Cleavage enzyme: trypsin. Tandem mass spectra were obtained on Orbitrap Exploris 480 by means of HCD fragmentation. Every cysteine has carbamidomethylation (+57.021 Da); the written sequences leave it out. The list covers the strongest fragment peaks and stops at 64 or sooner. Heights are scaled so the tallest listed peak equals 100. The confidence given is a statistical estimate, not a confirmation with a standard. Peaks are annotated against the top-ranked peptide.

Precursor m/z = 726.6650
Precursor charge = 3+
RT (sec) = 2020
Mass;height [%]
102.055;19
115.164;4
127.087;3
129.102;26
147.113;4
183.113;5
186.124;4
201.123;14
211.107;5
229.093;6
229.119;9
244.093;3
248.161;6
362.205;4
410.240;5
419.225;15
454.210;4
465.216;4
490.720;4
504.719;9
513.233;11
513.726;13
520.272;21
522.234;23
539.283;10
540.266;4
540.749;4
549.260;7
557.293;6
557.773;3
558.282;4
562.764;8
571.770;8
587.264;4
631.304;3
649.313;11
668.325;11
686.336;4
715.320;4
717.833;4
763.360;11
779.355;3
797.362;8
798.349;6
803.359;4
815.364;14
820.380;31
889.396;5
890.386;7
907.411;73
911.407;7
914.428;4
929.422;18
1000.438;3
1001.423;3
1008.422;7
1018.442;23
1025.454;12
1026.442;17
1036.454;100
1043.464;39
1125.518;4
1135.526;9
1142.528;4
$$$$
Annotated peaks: 147.113 = y1, 248.161 = y2, 362.205 = y3, 419.225 = y4, 520.272 = y5, 649.313 = y6, 763.360 = y7, 820.380 = y8, 907.411 = y9, 454.210 = y9^2+, 1036.454 = y10, 1135.526 = y11, 229.119 = b2, 557.293 = b5, 686.336 = b6, 929.422 = b8, 465.216 = b8^2+, 1043.464 = b9, 522.234 = b9^2+, 1142.528 = b10, 571.770 = b10^2+, 129.102 = y1-H2O, 631.304 = y6-H2O, 803.359 = y8-NH3, 889.396 = y9-H2O, 890.386 = y9-NH3, 1018.442 = y10-H2O, 211.107 = b2-H2O, 410.240 = b4-H2O, 539.283 = b5-H2O, 540.266 = b5-NH3, 668.325 = b6-H2O, 797.362 = b7-H2O, 798.349 = b7-NH3, 1025.454 = b9-H2O, 1026.442 = b9-NH3, 513.233 = b9-H2O^2+, 513.726 = b9-NH3^2+, 562.764 = b10-H2O^2+, 102.055 = a1, 201.123 = a2, 229.093 = internal NN, 244.093 = internal EN
Match: EVKAEEENNVESGNETGNTK - near certain
Formula: C86H140N26O40
Calculated monoisotopic mass: 2176.9720 Da
Error: +0.5 ppm
Matched intensity: 86%
Cleavages seen: 15 of 19
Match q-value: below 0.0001
Measured neutral mass: 2176.973 Da
Order not fixed by the main ion series: E1-V2, K3-E5, E7-N8